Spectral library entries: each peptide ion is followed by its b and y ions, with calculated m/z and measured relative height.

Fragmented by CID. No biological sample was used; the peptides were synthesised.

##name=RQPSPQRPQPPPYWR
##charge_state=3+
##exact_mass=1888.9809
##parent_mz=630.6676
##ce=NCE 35
Peak m/z	rel. int.	Ion
181.103	1	y2²⁺
235.130	2	b4²⁺
283.656	14	b5²⁺
285.167	43	b2
311.161	7	y4²⁺
359.687	22	y5²⁺
361.198	9	y2
382.220	14	b3
408.214	37	y6²⁺
425.736	110	b7²⁺
469.252	53	b4
472.243	31	y7²⁺
474.262	18	b8²⁺
524.262	94	y3
538.291	143	b9²⁺
566.305	82	b5
598.820	228	y9²⁺
621.314	999	y4
635.344	2	b11²⁺
694.363	51	b6
711.375	50	y11²⁺
718.367	37	y5
765.402	215	b13²⁺
803.418	358	y13²⁺
815.420	244	y6
850.464	35	b7
858.442	312	b14²⁺
867.447	201	y14²⁺
943.478	11	y7
947.517	66	b8
1040.531	101	y8
1075.576	19	b9
1172.628	4	b10
1196.632	2	y9
$$$$

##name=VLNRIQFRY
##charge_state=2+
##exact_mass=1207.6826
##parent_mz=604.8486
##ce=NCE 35
Peak m/z	rel. int.	Ion
182.081	44	y1
213.160	85	b2
242.156	10	b4²⁺
307.158	8	y4²⁺
327.203	25	b3
338.182	68	y2
436.261	17	b7²⁺
441.751	91	y6²⁺
483.304	243	b4
485.251	304	y3
498.772	93	y7²⁺
514.312	834	b8²⁺
555.314	62	y8²⁺
596.388	999	b5
613.309	224	y4
724.446	360	b6
726.393	377	y5
871.515	258	b7
882.494	12	y6
996.537	18	y7
1027.616	25	b8
$$$$

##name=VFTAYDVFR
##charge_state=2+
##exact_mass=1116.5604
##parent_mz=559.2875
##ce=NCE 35
Peak m/z	rel. int.	Ion
175.119	13	y1
247.144	270	b2
322.187	78	y2
348.192	116	b3
350.177	3	y5²⁺
419.229	68	b4
421.256	45	y3
436.219	71	y7²⁺
509.753	34	y8²⁺
536.283	152	y4
582.292	55	b5
697.319	27	b6
699.346	322	y5
770.383	196	y6
796.388	51	b7
871.431	999	y7
943.456	27	b8
1018.499	21	y8
$$$$

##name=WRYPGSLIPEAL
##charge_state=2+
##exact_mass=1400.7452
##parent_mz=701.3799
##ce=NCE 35
Peak m/z	rel. int.	Ion
203.139	4	y2
332.182	12	y3
343.188	17	b2
374.182	1	b6²⁺
429.234	668	y4
487.266	17	b8²⁺
506.251	37	b3
535.793	63	b9²⁺
542.318	53	y5
600.314	80	b10²⁺
603.304	2	b4
608.340	9	y11²⁺
635.833	714	b11²⁺
655.403	18	y6
660.325	13	b5
742.435	2	y7
747.357	7	b6
860.441	53	b7
896.509	30	y9
973.525	999	b8
1059.572	17	y10
1070.578	56	b9
1199.621	31	b10
1215.673	1	y11
1270.658	6	b11
$$$$

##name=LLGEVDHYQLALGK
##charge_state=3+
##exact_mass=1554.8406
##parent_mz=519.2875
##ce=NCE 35
Peak m/z	rel. int.	Ion
147.113	1	y1
159.113	1	y3²⁺
204.134	1	y2
227.175	54	b2
251.173	1	y5²⁺
284.197	2	b3
317.218	1	y3
382.701	1	b7²⁺
388.255	2	y4
396.734	2	y7²⁺
413.239	4	b4
464.232	1	b8²⁺
465.264	5	y8²⁺
501.340	4	y5
528.261	1	b9²⁺
572.311	26	y10²⁺
627.335	2	b6
629.398	2	y6
636.833	12	y11²⁺
665.344	999	y12²⁺
705.375	1	b13²⁺
721.886	100	y13²⁺
764.394	2	b7
792.461	3	y7
927.457	1	b8
929.520	1	y8
1044.547	1	y9
1055.516	1	b9
1143.616	1	y10
1239.637	1	b11
$$$$

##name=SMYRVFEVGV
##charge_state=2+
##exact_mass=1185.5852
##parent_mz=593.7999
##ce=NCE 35
Peak m/z	rel. int.	Ion
175.108	173	y2
219.080	50	b2
274.176	243	y3
319.160	3	b5²⁺
382.143	28	b3
403.219	194	y4
403.232	194	y7²⁺
457.215	151	b7²⁺
484.764	16	y8²⁺
506.750	812	b8²⁺
535.260	941	b9²⁺
538.244	107	b4
550.284	216	y9²⁺
550.287	216	y5
637.313	225	b5
649.356	58	y6
784.381	520	b6
805.457	53	y7
913.424	699	b7
968.520	170	y8
1012.492	999	b8
1069.514	150	b9
$$$$

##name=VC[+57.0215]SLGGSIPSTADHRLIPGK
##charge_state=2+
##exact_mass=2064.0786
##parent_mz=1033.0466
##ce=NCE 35
Peak m/z	rel. int.	Ion
301.187	107	y3
414.271	34	y4
460.222	18	b4
517.244	14	b5
527.355	14	y5
554.317	2	y10²⁺
574.265	17	b6
646.359	22	y12²⁺
661.297	24	b7
683.456	63	y6
746.418	79	y14²⁺
774.381	166	b8
774.928	53	y15²⁺
803.439	82	y16²⁺
820.515	868	y7
826.415	158	b16²⁺
859.981	70	y17²⁺
871.434	11	b9
882.957	656	b17²⁺
903.497	142	y18²⁺
931.483	90	b18²⁺
935.542	79	y8
958.466	30	b10
959.994	103	b19²⁺
983.512	94	y19²⁺
1006.579	119	y9
1059.514	30	b11
1107.627	34	y10
1130.551	18	b12
1194.659	60	y11
1245.578	193	b13
1291.712	999	y12
1382.637	40	b14
1404.796	81	y13
1491.828	29	y14
1538.738	26	b15
1548.849	26	y15
1605.871	53	y16
1651.822	57	b16
1718.955	8	y17
1764.906	451	b17
1805.987	16	y18
1861.959	2	b18
1918.980	6	b19
$$$$